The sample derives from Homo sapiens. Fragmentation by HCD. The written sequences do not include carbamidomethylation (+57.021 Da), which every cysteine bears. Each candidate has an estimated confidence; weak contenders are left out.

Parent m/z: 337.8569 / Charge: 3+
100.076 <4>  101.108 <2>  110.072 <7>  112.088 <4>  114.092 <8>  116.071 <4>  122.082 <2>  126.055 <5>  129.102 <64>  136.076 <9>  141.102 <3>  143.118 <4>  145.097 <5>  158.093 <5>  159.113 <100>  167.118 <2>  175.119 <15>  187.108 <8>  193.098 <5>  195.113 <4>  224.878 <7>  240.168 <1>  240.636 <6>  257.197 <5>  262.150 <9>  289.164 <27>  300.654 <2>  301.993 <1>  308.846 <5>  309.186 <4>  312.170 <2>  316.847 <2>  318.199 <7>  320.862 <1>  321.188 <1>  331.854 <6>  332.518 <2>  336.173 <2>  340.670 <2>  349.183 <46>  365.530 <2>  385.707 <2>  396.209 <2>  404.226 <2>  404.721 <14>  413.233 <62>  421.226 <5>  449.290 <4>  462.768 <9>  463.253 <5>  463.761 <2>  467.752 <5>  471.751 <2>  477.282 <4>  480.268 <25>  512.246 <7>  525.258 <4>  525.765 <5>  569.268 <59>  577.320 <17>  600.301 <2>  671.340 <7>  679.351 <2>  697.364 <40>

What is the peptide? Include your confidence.
- SVKKGYSSR: 0.99

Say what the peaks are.
y1	175.119
y2	262.150
y3	349.183
y4	512.246
y5	569.268
y6	697.364
y7++	413.233
y8++	462.768
y8+++	308.846
b2	187.108
y1-NH3	158.093
y6-H2O	679.351
y6-NH3++	340.670
y7-H2O++	404.226
y7-NH3++	404.721
a2	159.113
prec-H2O+++	331.854
int KK	257.197
int KKGY	477.282
immonium K	101.108
immonium R-NH3	112.088
immonium Y	136.076